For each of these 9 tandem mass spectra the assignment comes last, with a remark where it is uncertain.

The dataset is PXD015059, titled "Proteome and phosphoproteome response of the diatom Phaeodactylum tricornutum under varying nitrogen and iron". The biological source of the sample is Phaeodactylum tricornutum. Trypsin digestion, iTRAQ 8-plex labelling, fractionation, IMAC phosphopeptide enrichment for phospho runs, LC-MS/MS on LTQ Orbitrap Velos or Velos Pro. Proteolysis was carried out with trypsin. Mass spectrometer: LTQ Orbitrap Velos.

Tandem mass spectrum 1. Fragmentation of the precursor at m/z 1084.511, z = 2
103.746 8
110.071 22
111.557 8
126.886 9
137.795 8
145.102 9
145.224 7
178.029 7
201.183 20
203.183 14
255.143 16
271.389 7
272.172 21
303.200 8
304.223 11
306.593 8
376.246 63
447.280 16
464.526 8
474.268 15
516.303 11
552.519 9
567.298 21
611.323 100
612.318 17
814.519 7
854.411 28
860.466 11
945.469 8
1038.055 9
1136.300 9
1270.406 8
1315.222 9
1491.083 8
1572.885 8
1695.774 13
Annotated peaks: {"272.172": "y2 +PR", "474.268": "y4 +TT", "611.323": "y5 +H", "854.411": "y7 +QD", "376.246": "b1 +(+304.21)-A", "447.280": "b2 +A", "255.143": "y2-17", "516.303": "b3-98", "110.071": "Imm-H"}
Candidate: (+304.21)-AAS(+79.97)SWVVNDQDHTTPR
P(correct): 75%
Alternatives: (+304.21)-AASS(+79.97)WVVNDQDHTTPR (prob. 15%)
The site of the modification is ambiguous.

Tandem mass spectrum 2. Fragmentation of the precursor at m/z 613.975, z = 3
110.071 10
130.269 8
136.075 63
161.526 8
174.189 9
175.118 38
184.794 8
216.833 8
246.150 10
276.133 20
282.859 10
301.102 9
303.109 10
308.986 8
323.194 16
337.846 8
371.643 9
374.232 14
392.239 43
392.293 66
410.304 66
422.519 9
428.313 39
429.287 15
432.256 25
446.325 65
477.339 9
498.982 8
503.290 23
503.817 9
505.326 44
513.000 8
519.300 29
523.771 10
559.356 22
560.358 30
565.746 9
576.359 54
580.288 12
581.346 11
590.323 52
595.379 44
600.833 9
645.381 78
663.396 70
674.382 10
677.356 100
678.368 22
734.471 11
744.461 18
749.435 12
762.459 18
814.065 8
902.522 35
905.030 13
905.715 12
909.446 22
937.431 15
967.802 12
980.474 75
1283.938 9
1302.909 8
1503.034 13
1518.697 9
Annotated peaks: {"175.118": "y1 +R", "246.150": "y2 +A", "432.256": "y4 +SV", "503.290": "y5 +A", "590.323": "y6 +S", "677.356": "y7 +S", "392.239": "b1 +(+304.21)-S", "505.326": "b2 +L", "576.359": "b3 +A", "663.396": "b4 +S", "762.459": "b5 +V", "909.446": "y9-98", "980.474": "y10-98", "645.381": "b4-18", "744.461": "b5-18", "902.522": "b7-98", "477.339": "a2", "734.471": "a5", "136.075": "Imm-Y"}
Candidate: (+304.21)-SLASVAS(+79.97)YSSASVAR
P(correct): 98%

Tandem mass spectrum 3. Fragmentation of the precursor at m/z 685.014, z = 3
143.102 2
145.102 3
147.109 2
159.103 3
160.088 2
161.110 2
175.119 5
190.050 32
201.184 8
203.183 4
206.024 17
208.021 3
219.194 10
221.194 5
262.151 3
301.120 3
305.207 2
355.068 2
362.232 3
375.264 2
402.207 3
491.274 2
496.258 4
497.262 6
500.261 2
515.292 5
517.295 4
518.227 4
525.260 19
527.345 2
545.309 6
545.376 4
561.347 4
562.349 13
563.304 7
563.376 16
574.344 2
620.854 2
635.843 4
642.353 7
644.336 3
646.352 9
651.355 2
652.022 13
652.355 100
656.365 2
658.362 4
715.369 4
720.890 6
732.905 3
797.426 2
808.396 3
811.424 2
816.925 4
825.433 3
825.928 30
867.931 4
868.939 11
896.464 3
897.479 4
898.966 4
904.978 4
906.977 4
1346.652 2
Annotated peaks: {"175.119": "y1 +R", "262.151": "y2 +S", "362.232": "b1 +(+304.21)-G", "491.274": "b2 +E", "808.396": "b5 +STE", "620.854": "b6^2 +K(+304.21)", "656.365": "b7^2 +A", "720.890": "b8^2 +E", "896.464": "b11^2 +LAS(+79.97)", "402.207": "y4-98", "515.292": "y5-98", "644.336": "y6-98", "715.369": "y7-98", "574.344": "y8-98^2", "732.905": "y11-98^2", "797.426": "y12-98^2", "652.355": "precursor-98^3"}
Candidate: (+304.21)-GESTEK(+304.21)AELAS(+79.97)SR
P(correct): 90%
Alternatives: (+304.21)-GESTEK(+304.21)AELASS(+79.97)R (prob. 10%)
The site of the modification is ambiguous.

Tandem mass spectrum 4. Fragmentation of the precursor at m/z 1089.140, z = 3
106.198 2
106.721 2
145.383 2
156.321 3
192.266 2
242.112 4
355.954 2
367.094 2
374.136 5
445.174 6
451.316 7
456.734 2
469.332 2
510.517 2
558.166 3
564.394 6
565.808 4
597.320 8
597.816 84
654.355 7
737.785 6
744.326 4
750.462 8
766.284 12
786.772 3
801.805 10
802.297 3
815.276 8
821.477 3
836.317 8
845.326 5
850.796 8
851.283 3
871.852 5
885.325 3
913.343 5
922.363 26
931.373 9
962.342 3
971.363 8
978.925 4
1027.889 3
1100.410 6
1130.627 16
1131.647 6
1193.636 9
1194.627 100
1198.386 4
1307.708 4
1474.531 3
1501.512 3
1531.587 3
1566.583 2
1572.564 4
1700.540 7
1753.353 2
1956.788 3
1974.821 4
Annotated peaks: {"451.316": "y1 +K(+304.21)", "564.394": "y2 +I", "1193.636": "y8", "597.320": "y8^2", "1198.386": "b9", "1501.512": "b12 +STD", "1572.564": "b13 +A", "786.772": "b13^2", "815.276": "b14^2 +G", "850.796": "b15^2 +A", "558.166": "b5-98", "971.363": "b8-98", "1100.410": "b9-98", "1474.531": "b13-98", "737.785": "b13-98^2", "1531.587": "b14-98", "766.284": "b14-98^2", "801.805": "b15-98^2", "845.326": "b16-98^2", "885.325": "b16-18^2", "931.373": "b18-98^2", "1974.821": "b19-98", "1027.889": "b19-18^2", "374.136": "int PM(+15.99)E", "445.174": "int PM(+15.99)EA"}
Candidate: (+42.01)-S(+79.97)DSEDYHIESTDAGASATIPM(+15.99)EAGQIK(+304.21)
P(correct): 80%
Alternatives: (+42.01)-SDS(+79.97)EDYHIESTDAGASATIPM(+15.99)EAGQIK(+304.21) (prob. 10%)
The site of the modification is ambiguous.

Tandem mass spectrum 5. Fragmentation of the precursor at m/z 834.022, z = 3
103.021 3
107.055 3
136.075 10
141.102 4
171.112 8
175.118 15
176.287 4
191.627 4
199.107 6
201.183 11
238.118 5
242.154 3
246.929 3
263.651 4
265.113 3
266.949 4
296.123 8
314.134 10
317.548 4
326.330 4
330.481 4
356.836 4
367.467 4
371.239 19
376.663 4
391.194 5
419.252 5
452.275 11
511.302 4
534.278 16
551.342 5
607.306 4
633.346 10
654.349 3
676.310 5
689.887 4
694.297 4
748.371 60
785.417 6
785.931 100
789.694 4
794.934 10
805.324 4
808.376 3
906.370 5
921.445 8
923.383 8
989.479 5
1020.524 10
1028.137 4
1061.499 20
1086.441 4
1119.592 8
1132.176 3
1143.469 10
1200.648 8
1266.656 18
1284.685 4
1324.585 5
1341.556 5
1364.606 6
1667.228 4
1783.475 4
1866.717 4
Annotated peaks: {"175.118": "y1 +R", "391.194": "y3 +TD", "419.252": "b1 +(+304.21)-N", "534.278": "b2 +D", "633.346": "b3 +V", "748.371": "b4 +D", "1061.499": "b7 +PTD", "923.383": "y8-98", "1086.441": "y9-98", "1143.469": "y10-98", "1341.556": "y12-98", "296.123": "int DPT-18", "314.134": "int DPT", "136.075": "Imm-Y"}
Candidate: (+304.21)-NDVDPTDPTGYDNS(+79.97)SFTDR
P(correct): 55%
Alternatives: (+304.21)-NDVDPTDPTGYDNSS(+79.97)FTDR (prob. 40%)
The site of the modification is ambiguous.

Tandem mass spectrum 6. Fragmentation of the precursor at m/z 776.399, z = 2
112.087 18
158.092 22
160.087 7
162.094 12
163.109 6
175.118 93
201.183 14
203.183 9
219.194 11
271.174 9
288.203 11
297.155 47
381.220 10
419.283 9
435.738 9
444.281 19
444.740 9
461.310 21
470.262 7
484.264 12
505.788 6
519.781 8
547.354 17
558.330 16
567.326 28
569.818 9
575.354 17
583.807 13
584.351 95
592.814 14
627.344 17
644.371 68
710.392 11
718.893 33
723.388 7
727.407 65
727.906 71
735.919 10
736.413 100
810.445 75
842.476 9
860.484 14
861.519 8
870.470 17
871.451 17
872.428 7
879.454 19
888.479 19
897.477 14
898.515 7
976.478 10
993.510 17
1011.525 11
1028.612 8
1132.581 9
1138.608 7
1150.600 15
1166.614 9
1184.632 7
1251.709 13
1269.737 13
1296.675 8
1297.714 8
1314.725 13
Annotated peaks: {"175.118": "y1 +R", "288.203": "y2 +I", "584.351": "y5 +PAQ", "810.445": "y7 +PE", "461.310": "b1 +(+304.21)-R", "575.354": "b2 +N", "158.092": "y1-17", "271.174": "y2-17", "567.326": "y5-17", "879.454": "y8-98", "993.510": "y9-98", "558.330": "b2-17", "644.371": "b3-98", "870.470": "b5-98", "435.738": "b5-98^2", "484.264": "b6-98^2", "519.781": "b7-98^2", "1166.614": "b8-98", "583.807": "b8-98^2", "547.354": "a2", "727.407": "precursor-98^2", "297.155": "int PAQ", "112.087": "Imm-R-17", "727.906": "precursor-98^2 13C"}
Candidate: (+304.21)-RNS(+79.97)PEPAQIR
P(correct): 99%

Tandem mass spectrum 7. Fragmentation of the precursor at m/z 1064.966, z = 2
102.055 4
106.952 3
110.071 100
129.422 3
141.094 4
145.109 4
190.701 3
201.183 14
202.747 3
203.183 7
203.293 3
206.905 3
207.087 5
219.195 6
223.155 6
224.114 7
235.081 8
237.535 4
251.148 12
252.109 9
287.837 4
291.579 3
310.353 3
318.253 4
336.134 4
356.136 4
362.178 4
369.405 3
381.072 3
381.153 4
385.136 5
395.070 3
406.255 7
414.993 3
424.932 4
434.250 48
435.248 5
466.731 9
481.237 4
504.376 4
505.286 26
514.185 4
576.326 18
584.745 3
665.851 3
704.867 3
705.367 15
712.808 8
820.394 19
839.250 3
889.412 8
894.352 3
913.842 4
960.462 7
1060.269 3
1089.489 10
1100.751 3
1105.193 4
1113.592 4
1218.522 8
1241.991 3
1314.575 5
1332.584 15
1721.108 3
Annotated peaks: {"434.250": "b1 +(+304.21)-E", "505.286": "b2 +A", "576.326": "b3 +A", "705.367": "b4 +E", "820.394": "b5 +D", "889.412": "b6-98", "1089.489": "b8-98", "1332.584": "b10-98", "406.255": "a1", "223.155": "int HL-28", "224.114": "int NH-28", "251.148": "int HL", "252.109": "int NH", "481.237": "int HLET", "102.055": "Imm-E", "110.071": "Imm-H"}
Candidate: (+304.21)-EAAEDS(+79.97)AEENHLETTV
P(correct): 98%

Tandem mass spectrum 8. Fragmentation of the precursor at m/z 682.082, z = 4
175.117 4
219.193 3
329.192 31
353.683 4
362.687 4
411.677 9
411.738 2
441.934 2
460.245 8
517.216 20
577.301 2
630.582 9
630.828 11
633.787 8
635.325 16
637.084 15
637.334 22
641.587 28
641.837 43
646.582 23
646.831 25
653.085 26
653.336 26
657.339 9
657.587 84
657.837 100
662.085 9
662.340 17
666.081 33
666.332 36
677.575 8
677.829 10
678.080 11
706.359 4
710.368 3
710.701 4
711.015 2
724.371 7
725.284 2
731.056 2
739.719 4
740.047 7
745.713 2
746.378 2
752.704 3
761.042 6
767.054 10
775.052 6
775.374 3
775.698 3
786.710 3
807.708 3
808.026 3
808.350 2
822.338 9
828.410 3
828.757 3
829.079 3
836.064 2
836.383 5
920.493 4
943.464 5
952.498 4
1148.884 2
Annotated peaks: {"175.117": "y1 +R", "329.192": "y3 +PG", "725.284": "y7", "822.338": "y8 +P", "411.677": "y8^2", "460.245": "b6^2", "577.301": "b11^3", "952.498": "b13^2 +SS", "635.325": "b13^3", "710.368": "b16^3 +PGA", "724.371": "y8-98", "362.687": "y8-98^2", "943.464": "b13-18^2", "657.587": "precursor-98^4", "666.081": "precursor-64^4", "677.575": "precursor-18^4", "677.829": "precursor-17^4", "657.837": "precursor-98^4 13C", "666.332": "precursor-64^4 13C", "678.080": "precursor-17^4 13C", "710.701": "b16^3 13C"}
Candidate: (+304.21)-GRTQGDK(+304.21)M(+15.99)GSSSSPGATS(+79.97)PGR
P(correct): 55%
Alternatives: (+304.21)-GRTQGDK(+304.21)M(+15.99)GSSSSPGAT(+79.97)SPGR (prob. 5%); none of these (prob. 40%)
The site of the modification is ambiguous.

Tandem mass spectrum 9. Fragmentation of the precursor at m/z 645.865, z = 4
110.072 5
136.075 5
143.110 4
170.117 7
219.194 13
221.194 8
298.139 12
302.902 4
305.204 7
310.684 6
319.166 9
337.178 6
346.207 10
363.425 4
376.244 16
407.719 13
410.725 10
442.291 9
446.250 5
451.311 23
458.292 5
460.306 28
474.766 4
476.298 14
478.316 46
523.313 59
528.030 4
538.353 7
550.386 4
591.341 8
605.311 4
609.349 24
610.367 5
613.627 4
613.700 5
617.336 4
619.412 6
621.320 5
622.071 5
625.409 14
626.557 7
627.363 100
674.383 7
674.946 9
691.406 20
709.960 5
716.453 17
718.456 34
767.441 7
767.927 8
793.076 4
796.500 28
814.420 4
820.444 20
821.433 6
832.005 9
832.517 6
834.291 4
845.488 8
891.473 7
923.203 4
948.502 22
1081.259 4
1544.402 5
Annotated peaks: -
Candidate: unassigned